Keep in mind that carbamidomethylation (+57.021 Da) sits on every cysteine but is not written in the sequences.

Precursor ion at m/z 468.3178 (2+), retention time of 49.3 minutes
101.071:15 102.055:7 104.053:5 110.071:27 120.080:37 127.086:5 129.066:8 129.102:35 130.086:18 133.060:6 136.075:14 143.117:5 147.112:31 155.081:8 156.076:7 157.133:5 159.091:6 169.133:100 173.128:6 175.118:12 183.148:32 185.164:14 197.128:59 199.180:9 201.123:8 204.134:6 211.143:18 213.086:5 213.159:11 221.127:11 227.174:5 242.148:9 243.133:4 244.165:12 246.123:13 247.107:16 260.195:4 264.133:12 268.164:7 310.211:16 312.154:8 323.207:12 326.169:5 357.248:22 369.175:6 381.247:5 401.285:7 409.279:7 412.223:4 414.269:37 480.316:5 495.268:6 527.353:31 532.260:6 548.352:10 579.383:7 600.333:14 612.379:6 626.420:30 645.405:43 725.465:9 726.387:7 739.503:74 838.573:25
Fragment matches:
147.112 → y1
260.195 → y2
357.248 → y3
414.269 → y4
527.353 → y5
626.420 → y6
739.503 → y7
838.573 → y8
197.128 → b2
310.211 → b3
409.279 → b4
579.383 → b6
129.102 → y1-H2O
130.086 → y1-NH3
169.133 → a2
127.086 → int(GP-CO)
155.081 → int(GP)
183.148 → int(PL-CO)
185.164 → int(VI-CO)
211.143 → int(PL)
213.159 → int(VI)
268.164 → int(LGP)
381.247 → int(LGPL)
Likeliest peptide: PVIVLGPLK
Match confidence: near certain, 99%
Modified residues: none; Share of listed intensity explained: 59%; Bond coverage: 8 of 8; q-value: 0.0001; Stretches of unproven order: none

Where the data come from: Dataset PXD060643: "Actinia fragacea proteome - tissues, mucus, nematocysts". Source organism: Actinia fragacea. Recorded for this sample: extract: SDT buffer protein extract, trypsin digest. Protease: trypsin. Note that the data were acquired on Q Exactive HF with HCD fragmentation.